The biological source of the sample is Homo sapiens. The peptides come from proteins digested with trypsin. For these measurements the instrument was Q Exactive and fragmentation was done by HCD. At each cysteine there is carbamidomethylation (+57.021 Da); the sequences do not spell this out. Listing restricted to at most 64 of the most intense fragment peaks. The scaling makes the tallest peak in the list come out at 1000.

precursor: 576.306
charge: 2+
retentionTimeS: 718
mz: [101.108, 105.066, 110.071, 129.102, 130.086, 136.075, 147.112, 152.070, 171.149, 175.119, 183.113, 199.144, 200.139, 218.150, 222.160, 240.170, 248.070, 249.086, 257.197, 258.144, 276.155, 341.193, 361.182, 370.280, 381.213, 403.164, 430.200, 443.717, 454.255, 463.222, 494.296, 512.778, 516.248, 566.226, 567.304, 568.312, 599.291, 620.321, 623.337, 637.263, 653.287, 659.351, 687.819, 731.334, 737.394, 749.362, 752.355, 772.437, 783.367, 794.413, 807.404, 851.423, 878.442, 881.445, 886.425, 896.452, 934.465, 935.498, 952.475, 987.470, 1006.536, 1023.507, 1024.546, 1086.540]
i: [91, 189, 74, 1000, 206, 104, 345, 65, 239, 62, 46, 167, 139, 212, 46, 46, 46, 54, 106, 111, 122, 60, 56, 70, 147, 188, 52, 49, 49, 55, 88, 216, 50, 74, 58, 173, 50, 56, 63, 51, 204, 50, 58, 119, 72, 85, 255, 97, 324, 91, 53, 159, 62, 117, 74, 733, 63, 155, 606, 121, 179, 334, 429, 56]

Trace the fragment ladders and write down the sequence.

The neutral mass is 1150.597 Da for the 2+ precursor at m/z 576.306.

y series from the C-terminal end, starting value H2O + H+ (19.018):
y1 175.119: +156.101 = R
y 361.182: +186.063 = possibly W, or A + D, or E + G
y 653.287: +292.105 = possibly E + Y
y 752.355: +99.068 = V
y 851.423: +99.068 = V
y 952.475: +101.052 = T
y 1023.507: +71.032 = A
Remainder from the last y ion to MH+: 128.10 = K

These steps get as far as KATVV{292.105}{186.063}R, leaving the gaps open.

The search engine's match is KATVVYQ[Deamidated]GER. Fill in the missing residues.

Gap 292.105 -> YQ[Deamidated] (292.106)
Gap 186.063 -> GE (186.064)
Its calculated mass is 1150.598 Da, and the precursor gives 1150.597.

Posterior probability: 98%
Ion assignments: 952.475 y8, 1023.507 y9, 752.355 y6, 653.287 y5, 851.423 y7, 200.139 b2, 136.075 immonium Y, 101.108 a1, 934.465 y8-H2O, 175.119 y1, 567.304 prec-H2O++, 361.182 y3, 183.113 b2-NH3